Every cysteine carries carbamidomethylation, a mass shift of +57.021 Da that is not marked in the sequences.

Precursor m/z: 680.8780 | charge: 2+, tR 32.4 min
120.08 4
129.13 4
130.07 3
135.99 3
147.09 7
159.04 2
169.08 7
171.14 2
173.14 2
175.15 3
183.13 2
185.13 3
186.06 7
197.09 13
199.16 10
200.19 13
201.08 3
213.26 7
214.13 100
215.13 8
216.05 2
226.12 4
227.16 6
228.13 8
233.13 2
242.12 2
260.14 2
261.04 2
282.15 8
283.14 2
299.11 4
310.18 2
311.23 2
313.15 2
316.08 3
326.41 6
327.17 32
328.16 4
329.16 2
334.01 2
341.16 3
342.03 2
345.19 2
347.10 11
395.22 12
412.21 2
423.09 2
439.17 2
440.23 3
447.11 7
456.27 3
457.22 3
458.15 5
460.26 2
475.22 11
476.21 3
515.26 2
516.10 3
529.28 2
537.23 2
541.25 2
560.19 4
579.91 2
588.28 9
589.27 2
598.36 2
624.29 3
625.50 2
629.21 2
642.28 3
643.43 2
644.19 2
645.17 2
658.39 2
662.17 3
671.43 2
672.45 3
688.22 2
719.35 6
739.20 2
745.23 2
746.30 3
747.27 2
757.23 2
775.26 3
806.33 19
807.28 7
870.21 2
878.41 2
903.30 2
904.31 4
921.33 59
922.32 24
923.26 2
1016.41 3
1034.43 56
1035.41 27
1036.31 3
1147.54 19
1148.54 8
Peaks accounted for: 214.13 b2; 921.33 y8; 1034.43 y9; 327.17 b3; 1035.41 y9 isotope; 922.32 y8 isotope; 806.33 y7; 1147.54 y10; 197.09 b2-NH3; 475.22 y4; 347.10 y3; 588.28 y5; 1148.54 y10 isotope; 186.06 a2; 147.09 y1; 807.28 y7 isotope; 719.35 y6; 458.15 y4-NH3; 904.31 y8-NH3; 299.11 a3; 457.22 y4-H2O; 440.23 b4; 476.21 y4 isotope; 1016.41 y9-H2O; 624.29 b6-H2O; 642.28 b6; 589.27 y5 isotope; 260.14 y2; 423.09 b4-NH3
ID: VNIIDSMIQSIK
Match confidence: confident, 99%
Other possibilities: none close
Modifications: none; Formula: C59H105N15O19S; Precursor error: -1.3 ppm; Share of listed intensity explained: 66%; Cleavages seen: 10 of 11; Precursor neutral mass: 1359.741 Da; Stretches of unproven order: V1-N2

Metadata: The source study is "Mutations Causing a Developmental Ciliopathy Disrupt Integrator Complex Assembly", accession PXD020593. The study's record names Drosophila melanogaster and Homo sapiens. Sample details: strain: S2. Cleavage enzyme: trypsin. Tandem mass spectra were obtained on Orbitrap Fusion. Low-resolution MS/MS; allow 0.5 m/z on fragment masses.